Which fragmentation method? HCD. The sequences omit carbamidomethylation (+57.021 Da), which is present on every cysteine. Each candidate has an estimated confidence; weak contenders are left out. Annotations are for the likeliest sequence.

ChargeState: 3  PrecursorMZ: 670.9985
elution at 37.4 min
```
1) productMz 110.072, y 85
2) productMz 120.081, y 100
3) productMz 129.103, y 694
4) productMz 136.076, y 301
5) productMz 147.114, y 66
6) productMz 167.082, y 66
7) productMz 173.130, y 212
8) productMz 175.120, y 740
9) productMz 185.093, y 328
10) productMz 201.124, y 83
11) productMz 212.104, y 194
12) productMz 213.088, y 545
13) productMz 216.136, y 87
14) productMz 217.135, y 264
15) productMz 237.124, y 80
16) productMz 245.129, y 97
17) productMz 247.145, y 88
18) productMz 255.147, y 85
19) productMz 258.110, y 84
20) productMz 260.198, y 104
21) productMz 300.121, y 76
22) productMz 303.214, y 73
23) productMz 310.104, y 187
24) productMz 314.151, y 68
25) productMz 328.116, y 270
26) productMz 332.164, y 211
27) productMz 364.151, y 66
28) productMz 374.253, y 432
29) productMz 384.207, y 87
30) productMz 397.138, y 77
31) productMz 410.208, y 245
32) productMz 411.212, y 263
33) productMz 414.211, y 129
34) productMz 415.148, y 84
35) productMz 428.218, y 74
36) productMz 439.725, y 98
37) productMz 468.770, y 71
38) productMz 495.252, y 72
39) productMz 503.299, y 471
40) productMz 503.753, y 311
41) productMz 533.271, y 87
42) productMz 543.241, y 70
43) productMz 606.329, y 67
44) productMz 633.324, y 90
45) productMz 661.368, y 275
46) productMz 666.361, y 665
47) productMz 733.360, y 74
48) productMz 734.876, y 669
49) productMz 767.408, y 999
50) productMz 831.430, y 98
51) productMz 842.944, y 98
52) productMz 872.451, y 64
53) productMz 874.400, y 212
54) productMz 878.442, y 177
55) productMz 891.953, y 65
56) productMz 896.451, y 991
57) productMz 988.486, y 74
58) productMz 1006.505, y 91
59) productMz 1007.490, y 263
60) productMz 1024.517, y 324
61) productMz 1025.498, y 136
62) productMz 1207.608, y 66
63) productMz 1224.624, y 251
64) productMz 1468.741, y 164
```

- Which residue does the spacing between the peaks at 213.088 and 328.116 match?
  Gap of 115.028 observed, consistent with residue mass 115.027 for aspartate (D).

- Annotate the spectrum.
  y6	767.408
y7	896.451
y1	175.120
y12²⁺	734.876
y5	666.361
b2	213.088
y4	503.299
y3	374.253
a2	185.093
y8	1024.517
y8-H2O²⁺	503.753
imm. Y	136.076
b3	328.116
internal-PF-CO	217.135
y8-NH3	1007.490
y10	1224.624
b8	874.400
internal-SL-CO	173.130
internal-PFS	332.164
b3-H2O	310.104
y7-H2O	878.442
y12	1468.741
imm. F	120.081
y7-H2O²⁺	439.725
internal-PF	245.129
y8-H2O	1006.505
internal-SK	216.136
y6²⁺	384.207
internal-QE	258.110
b4	415.148
internal-SL	201.124
b4-H2O	397.138
a3	300.121
internal-PDSK	428.218
y2	303.214
b5	543.241
internal-PFS-H2O	314.151
y10-NH3	1207.608
internal-YEA	364.151

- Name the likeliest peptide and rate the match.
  {"DPDSKPFSLQETYEAKR": "secure, 99%"}

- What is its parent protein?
  Septin-6 (SEPTIN6, Q14141), residues 312 to 328; it is shared, with other genes numbering 1.

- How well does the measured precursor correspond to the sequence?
  Compared with the calculated m/z (670.9971), the error amounts to +2.1 ppm.

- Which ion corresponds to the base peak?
  m/z 767.408 is assigned as y6, that is, the last 6 residues (TYEAKR), charge 1+.